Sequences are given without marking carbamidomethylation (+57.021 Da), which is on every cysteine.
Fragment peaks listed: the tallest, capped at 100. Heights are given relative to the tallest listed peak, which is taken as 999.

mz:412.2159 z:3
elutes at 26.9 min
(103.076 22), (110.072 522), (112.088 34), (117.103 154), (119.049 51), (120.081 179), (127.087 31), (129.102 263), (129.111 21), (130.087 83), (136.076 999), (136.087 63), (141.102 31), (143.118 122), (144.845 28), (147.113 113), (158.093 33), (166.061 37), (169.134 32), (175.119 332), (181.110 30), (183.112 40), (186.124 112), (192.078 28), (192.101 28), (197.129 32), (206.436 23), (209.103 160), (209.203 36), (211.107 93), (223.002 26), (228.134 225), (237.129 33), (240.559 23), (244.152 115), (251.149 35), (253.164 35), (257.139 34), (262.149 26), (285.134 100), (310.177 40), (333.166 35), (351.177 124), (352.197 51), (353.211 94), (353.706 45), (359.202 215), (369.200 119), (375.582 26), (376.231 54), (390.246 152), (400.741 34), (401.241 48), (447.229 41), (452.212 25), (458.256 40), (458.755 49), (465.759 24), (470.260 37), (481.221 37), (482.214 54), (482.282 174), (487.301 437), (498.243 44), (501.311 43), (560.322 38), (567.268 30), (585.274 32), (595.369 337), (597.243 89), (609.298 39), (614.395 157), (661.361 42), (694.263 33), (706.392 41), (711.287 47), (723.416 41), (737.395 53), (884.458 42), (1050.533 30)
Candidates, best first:
#1 NVHFSYPSRK	0.99
Molecular formula: C56H83N17O15; Monoisotopic mass: 1233.6255 Da; Error: +0.3 ppm; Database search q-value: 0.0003; Source protein: ATP-dependent translocase ABCB1 (ABCB1, P08183); Location: 396-405; Neutral mass: 1233.626 Da; Residues whose order the peaks leave open: N1-H3, S8-R9
Peak labels: 147.11 y1 +K | 390.25 y3 +SR | 487.30 y4 +P | 244.15 y4 2+ | 737.40 y6 +SY | 369.20 y6 2+ | 884.46 y7 +F | 351.18 b3 +NVH | 498.24 b4 +F | 585.27 b5 +S | 129.10 y1-H2O | 130.09 y1-NH3 | 333.17 b3-H2O | 481.22 b4-NH3 | 567.27 b5-H2O | 186.12 a2 | 257.14 internal HF-CO | 285.13 internal HF | 110.07 H immonium | 112.09 R-NH3 immonium | 120.08 F immonium | 136.08 Y immonium

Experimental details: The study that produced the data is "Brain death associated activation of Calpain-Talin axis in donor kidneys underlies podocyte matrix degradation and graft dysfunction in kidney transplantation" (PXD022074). The sample was obtained from Homo sapiens. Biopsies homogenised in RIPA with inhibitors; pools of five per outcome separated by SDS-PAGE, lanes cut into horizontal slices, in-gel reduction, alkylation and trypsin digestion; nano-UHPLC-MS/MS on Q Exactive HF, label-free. Protease for the digest: trypsin. The instrument in this experiment was Q Exactive HF.